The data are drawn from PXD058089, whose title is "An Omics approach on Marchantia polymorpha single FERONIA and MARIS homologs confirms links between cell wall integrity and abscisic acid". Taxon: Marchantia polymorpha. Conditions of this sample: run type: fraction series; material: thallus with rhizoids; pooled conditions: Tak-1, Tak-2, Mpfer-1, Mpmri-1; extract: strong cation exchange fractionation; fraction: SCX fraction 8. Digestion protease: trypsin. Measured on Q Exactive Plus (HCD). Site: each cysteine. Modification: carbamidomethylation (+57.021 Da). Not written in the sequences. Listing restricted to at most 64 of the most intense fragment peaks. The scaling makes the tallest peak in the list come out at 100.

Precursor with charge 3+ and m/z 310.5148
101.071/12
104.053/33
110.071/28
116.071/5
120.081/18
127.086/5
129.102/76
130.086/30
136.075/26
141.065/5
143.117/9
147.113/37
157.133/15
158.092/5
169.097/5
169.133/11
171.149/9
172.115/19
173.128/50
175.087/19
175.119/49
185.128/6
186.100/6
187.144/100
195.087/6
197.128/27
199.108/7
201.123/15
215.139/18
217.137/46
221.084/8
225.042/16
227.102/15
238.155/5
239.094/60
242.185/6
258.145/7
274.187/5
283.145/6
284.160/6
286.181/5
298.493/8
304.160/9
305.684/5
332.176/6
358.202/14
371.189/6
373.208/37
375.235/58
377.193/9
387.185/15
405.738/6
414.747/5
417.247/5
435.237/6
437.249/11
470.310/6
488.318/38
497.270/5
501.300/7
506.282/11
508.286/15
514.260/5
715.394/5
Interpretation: TLTVPSSPK
Confidence in the match: good
Mods: none
Chemical formula: C41H72N10O14
Precursor mass error: -0.4 ppm
Explained intensity: 30%
Labelled peaks: y(1)-H2O 129.102; y(1)-NH3 130.086; y(1) 147.113; a(2) 187.144; b(2)-H2O 197.128; b(2) 215.139; y(5)++ 258.145; int(VPS) 284.160; y(7)++ 358.202; int(VPSS) 371.189; y(8)-H2O++ 405.738; y(8)++ 414.747; y(5)-H2O 497.270; y(7) 715.394